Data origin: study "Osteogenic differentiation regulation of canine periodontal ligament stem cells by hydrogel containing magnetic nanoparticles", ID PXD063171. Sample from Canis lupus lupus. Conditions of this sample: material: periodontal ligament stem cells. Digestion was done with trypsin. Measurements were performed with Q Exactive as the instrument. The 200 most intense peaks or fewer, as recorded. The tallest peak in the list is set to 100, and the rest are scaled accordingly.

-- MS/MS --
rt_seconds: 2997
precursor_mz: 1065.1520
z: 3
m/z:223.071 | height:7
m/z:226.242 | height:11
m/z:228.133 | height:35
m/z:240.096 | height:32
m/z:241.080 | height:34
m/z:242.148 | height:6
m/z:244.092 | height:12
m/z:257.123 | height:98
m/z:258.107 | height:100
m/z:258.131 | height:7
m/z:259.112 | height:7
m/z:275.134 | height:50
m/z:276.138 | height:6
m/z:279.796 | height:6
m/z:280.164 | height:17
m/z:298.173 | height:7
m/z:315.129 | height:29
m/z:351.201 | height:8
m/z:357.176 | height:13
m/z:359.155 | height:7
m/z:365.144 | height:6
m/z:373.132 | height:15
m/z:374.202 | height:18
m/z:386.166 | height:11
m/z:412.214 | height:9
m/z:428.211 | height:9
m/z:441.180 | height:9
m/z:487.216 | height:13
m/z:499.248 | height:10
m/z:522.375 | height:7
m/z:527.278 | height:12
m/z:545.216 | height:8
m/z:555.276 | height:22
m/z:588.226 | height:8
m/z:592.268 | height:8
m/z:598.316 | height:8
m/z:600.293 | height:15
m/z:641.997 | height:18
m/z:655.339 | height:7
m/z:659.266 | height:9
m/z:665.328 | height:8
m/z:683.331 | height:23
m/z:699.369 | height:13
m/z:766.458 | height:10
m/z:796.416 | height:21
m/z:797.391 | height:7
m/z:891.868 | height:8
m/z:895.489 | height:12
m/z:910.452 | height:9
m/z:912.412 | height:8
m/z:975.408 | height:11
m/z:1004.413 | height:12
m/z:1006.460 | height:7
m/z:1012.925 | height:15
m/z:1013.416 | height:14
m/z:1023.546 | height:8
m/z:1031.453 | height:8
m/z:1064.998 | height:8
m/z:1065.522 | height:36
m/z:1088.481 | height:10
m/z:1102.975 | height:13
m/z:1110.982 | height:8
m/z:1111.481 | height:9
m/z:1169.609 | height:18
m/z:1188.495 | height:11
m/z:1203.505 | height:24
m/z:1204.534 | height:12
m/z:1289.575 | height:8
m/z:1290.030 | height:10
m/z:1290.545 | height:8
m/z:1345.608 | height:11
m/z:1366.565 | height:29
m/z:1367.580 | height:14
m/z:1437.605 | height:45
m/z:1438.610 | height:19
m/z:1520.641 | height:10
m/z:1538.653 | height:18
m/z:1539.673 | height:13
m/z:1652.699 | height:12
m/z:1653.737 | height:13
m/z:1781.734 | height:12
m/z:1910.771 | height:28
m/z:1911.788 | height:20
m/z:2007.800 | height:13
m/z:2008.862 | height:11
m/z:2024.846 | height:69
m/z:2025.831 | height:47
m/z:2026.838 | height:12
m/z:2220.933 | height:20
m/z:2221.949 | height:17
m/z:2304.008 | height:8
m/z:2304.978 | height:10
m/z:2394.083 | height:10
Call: GSGYQVMDHLDYATNEENPVTAGEQIVQQ
Reliability: almost certain
Other candidates: none
Modified residues: none | Chemical formula: C135H205N37O51S | Precursor mass error: +1.1 ppm | Share of listed intensity explained: 62% | Cleavages seen: 16 of 28 | Order not shown by the fragments: G1-Y4, Q5-V6, M7-H9, P19-V20, T21-E24, Q25-I26
Matched peaks:
m/z 258.11: y2-NH3
m/z 257.12: y2-H2O
m/z 2024.85: b18
m/z 275.13: y2
m/z 1437.61: b13
m/z 228.13: QV internal
m/z 315.13: GEQ internal
m/z 1366.57: b12
m/z 1910.77: b17
m/z 1203.51: b11
m/z 555.28: PVTAGE internal
m/z 2220.93: b20
m/z 1911.79: b17 iso1
m/z 1438.61: b13 iso1
m/z 374.20: y3
m/z 1538.65: b14
m/z 1169.61: y11
m/z 280.16: PVT-H2O internal
m/z 2221.95: b20 iso1
m/z 373.13: NEE internal
m/z 1012.93: b18^2
m/z 1367.58: b12 iso1
m/z 357.18: y3-NH3
m/z 2007.80: b18-NH3
m/z 1781.73: b16
m/z 1652.70: b15
m/z 244.09: NE internal
m/z 1004.41: b18-NH3^2
m/z 975.41: b9
m/z 386.17: AGEQ internal
m/z 1188.50: b22-NH3^2
m/z 1290.03: b24^2
m/z 1520.64: b14-H2O
m/z 1088.48: b10
m/z 2304.98: b21-NH3
m/z 428.21: GEQI internal
m/z 1111.48: b20^2 iso1
m/z 412.21: NPVT internal
m/z 598.32: y5-NH3
m/z 2304.01: b21-H2O
m/z 1110.98: b20^2
m/z 592.27: b6
m/z 298.17: PVT internal
m/z 359.16: TAGE internal
m/z 259.11: y2-NH3 iso1
m/z 365.14: b4
m/z 276.14: y2 iso1
m/z 242.15: QI internal